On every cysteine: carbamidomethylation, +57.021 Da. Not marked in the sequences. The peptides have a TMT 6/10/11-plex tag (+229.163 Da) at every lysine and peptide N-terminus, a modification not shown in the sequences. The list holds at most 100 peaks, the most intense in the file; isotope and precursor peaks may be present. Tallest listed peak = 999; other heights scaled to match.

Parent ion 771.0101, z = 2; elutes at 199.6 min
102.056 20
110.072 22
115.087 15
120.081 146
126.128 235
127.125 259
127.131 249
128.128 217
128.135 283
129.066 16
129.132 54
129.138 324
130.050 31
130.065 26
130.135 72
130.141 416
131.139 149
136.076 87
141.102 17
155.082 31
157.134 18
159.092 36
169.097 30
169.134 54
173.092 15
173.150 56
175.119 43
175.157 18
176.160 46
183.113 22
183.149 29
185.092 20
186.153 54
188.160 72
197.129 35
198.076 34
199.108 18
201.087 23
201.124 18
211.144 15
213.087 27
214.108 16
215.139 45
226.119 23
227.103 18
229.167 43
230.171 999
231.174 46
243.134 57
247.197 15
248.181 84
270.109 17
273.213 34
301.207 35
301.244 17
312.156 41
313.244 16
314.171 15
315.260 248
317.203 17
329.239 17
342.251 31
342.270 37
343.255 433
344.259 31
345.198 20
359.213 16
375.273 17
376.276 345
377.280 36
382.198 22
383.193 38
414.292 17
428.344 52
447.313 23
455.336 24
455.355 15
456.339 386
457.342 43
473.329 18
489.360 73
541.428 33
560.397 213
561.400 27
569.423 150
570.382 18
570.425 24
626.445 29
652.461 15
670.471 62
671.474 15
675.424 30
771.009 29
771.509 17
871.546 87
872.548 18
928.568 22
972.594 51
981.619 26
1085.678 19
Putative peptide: ILITPVDALK
ID confidence: 0.99
Next best: n/a
Modified residues: only the fixed ones
Theoretical neutral mass: 1540.0006 Da
Cleavages seen: 8 of 9
Order not fixed by the main ion series: P5-V6
Assigned peaks: whole tag = 230.171, b1 = 343.255, tag reporter = 130.141, b2 = 456.339, y1 = 376.276, tag reporter = 129.138, tag reporter = 128.135, tag reporter = 127.125, tag reporter = 127.131, a1 = 315.260, tag reporter = 126.128, tag reporter = 128.128, y3 = 560.397, b3 = 569.423, tag reporter = 131.139, y6 = 871.546, y2 = 489.360, tag reporter = 130.135, b4 = 670.471, int PV-CO = 169.134, tag reporter = 129.132, a2 = 428.344, y7 = 972.594, whole tag isotope = 231.174, int IT = 215.139, b2 isotope = 457.342, int PVD = 312.156, int PVDA = 383.193, y1 isotope = 377.280, int PV = 197.129, a3 = 541.428, b1 isotope = 344.259, y4 = 675.424, prec++ = 771.009, y3 isotope = 561.400, b7 = 981.619, b3 isotope = 570.425, y8 = 1085.678, int TP = 199.108, y6 isotope = 872.548, prec++ isotope = 771.509, b4-H2O = 652.461, b4 isotope = 671.474

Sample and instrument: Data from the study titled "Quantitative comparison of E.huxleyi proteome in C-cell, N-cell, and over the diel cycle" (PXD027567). organism=Emiliania huxleyi. Protease used: trypsin. Instrument: Q Exactive HF (fragmentation by HCD).